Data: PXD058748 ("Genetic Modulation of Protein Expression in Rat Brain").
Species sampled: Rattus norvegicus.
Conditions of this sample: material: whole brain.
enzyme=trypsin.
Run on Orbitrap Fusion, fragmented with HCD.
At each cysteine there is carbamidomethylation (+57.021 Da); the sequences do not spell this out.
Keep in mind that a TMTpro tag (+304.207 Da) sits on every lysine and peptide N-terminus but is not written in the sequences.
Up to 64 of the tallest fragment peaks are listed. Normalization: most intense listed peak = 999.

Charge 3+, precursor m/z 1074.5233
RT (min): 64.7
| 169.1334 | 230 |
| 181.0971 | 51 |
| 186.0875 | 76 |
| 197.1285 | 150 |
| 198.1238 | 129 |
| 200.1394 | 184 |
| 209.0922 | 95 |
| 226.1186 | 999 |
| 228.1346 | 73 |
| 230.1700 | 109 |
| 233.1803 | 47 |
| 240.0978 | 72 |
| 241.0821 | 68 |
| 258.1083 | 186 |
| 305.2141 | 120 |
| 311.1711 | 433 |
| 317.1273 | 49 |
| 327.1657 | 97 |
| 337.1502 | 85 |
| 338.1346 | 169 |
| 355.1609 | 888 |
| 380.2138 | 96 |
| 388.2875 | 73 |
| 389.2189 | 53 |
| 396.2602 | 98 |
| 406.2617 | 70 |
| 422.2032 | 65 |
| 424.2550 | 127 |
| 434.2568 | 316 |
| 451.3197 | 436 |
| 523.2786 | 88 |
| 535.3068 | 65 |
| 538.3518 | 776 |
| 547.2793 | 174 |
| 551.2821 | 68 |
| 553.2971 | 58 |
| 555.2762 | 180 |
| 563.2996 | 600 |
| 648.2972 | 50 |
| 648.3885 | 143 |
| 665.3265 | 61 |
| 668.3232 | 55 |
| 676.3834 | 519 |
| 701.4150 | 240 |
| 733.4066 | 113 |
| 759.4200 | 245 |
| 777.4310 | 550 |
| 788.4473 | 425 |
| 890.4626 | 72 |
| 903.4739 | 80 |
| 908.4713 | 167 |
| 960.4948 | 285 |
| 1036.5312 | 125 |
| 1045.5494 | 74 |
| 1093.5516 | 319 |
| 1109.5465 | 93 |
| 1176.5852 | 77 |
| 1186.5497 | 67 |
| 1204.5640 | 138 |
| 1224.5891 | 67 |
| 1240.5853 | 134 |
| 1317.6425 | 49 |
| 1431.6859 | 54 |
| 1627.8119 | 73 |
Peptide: EEITMQGM[Oxidation]PQEPVNIEDGDSYSK
Probability correct: 99%
Formula: C124[13C]14H219N29[15N]4O50S2; Theoretical neutral mass: 3220.5401 Da; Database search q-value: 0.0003
Annotated peaks:
m/z 451.3197: y1 +K
m/z 538.3518: y2 +S
m/z 701.4150: y3 +Y
m/z 788.4473: y4 +S
m/z 903.4739: y5 +D
m/z 960.4948: y6 +G
m/z 1204.5640: y8 +ED
m/z 1317.6425: y9 +I
m/z 1431.6859: y10 +N
m/z 1627.8119: y12 +PV
m/z 434.2568: b1 +E
m/z 563.2996: b2 +E
m/z 676.3834: b3 +I
m/z 777.4310: b4 +T
m/z 908.4713: b5 +M
m/z 1036.5312: b6 +Q
m/z 1093.5516: b7 +G
m/z 1240.5853: b8 +M[Oxidation]
m/z 1186.5497: y8-18
m/z 759.4200: b4-18
m/z 890.4626: b5-18
m/z 1176.5852: b8-64
m/z 406.2617: a1
m/z 535.3068: a2
m/z 648.3885: a3
m/z 169.1334: int(PV-28)
m/z 186.0875: int(QG)
m/z 197.1285: int(PV)
m/z 198.1238: int(PQ-28)
m/z 200.1394: int(NI-28)
m/z 226.1186: int(PQ)
m/z 228.1346: int(NI)
m/z 240.0978: int(QE-18)
m/z 258.1083: int(QE)
m/z 311.1711: int(PVN)
m/z 317.1273: int(MQG)
m/z 337.1502: int(PQE-18)
m/z 338.1346: int(SYS)
m/z 355.1609: int(PQE)
m/z 424.2550: int(PVNI)
m/z 551.2821: int(PQEPV)
m/z 553.2971: int(PVNIE)
m/z 665.3265: int(PQEPVN)
m/z 668.3232: int(PVNIED)
m/z 305.2141: cleaved tag